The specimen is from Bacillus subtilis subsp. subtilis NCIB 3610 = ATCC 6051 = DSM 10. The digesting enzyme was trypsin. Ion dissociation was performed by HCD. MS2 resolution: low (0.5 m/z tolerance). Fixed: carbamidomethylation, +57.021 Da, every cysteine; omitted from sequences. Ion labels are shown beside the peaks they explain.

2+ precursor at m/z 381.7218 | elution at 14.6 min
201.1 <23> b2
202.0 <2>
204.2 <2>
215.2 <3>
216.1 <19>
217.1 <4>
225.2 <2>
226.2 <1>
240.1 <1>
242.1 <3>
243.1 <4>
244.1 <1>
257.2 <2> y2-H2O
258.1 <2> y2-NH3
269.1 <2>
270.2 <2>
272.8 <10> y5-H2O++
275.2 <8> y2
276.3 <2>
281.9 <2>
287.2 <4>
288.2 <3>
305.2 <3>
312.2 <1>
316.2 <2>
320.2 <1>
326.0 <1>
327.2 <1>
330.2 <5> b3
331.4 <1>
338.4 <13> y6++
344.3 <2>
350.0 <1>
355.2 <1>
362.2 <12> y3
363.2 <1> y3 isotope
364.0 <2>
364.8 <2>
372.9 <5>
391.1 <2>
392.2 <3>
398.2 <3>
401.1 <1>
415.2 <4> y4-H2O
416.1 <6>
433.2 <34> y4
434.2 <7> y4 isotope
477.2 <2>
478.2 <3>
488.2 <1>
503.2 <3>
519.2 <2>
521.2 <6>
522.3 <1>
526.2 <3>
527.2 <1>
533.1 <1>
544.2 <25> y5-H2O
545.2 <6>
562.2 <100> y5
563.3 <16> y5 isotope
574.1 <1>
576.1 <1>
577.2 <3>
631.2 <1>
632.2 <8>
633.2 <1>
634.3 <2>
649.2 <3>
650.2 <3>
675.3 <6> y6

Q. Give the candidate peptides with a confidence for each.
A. SLEASKK, 0.99

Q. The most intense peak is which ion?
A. The ion y5 gives the peak at m/z 562.2; it corresponds to the last 5 residues (EASKK), charge 1+.

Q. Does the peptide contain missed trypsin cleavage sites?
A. 1 altogether: after K6.

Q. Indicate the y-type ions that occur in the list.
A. y2, y3, y4, y5 and y6.

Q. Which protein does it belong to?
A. Uncharacterized isomerase YfhB (yfhB, O31570), residues 170 to 176.